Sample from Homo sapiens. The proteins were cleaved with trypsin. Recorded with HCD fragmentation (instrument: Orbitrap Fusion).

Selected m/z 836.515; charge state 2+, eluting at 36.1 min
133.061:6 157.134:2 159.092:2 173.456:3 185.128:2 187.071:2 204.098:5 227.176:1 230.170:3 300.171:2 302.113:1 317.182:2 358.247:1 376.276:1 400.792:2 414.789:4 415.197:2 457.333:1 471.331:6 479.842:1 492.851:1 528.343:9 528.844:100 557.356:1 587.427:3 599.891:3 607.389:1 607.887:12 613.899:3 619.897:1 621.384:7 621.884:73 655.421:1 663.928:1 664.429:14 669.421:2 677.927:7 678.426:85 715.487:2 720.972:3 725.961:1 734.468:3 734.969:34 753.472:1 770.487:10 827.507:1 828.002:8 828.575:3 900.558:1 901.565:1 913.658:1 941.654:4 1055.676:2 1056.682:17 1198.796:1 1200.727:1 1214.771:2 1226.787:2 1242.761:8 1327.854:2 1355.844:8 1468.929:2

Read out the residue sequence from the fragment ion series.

The 2+ precursor ion, m/z 836.515, has neutral mass 1671.015 Da.

Starting from water plus a proton (19.018), the y series reads from the C-terminus:
y1 133.061: +114.043 = N
y2 204.098: +71.037 = A
y3 317.182: +113.084 = L/I
Between the last y ion and the whole peptide (MH+): 1354.84 = an open gap

b ladder, starting at 1.007 for a proton, read from the N-terminus:
b1 587.427: +586.420 = K(+229.16) with the terminal +229.16
b2 715.487: +128.060 = Q
b3 828.575: +113.088 = L/I
b4 941.654: +113.079 = L/I
b5 1056.682: +115.028 = D
b6 1242.761: +186.079 = W
b7 1355.844: +113.083 = L/I
b8 1468.929: +113.085 = L/I
What is left from the last b ion to MH+ less water: 185.08 = a mass that would fit A + N, or G + Q

Matched peptide: [+229.1629]-K[+229.1629]QLLDWLLAN. Calculated mass: 1671.013 Da. The steps do not tell L from I, so the letters chosen there are not shown by the ladders.

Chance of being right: 0.99
Annotated peaks: 133.061 -> y1; 157.134 -> internal LA-28; 159.092 -> W immonium; 185.128 -> internal LA; 187.071 -> y2-17; 204.098 -> y2; 227.176 -> internal LL; 230.170 -> whole tag; 300.171 -> internal WL; 302.113 -> internal DW; 317.182 -> y3; 415.197 -> internal LDW; 528.844 -> b5^2; 587.427 -> b1; 621.884 -> b6^2; 669.421 -> b7-18^2; 678.426 -> b7^2; 715.487 -> b2; 725.961 -> b8-18^2; 734.969 -> b8^2; 770.487 -> b9^2; 827.507 -> p-18^2; 828.002 -> p-17^2; 828.575 -> b3; 913.658 -> a4; 941.654 -> b4; 1056.682 -> b5; 1214.771 -> a6; 1242.761 -> b6; 1327.854 -> a7; 1355.844 -> b7; 1468.929 -> b8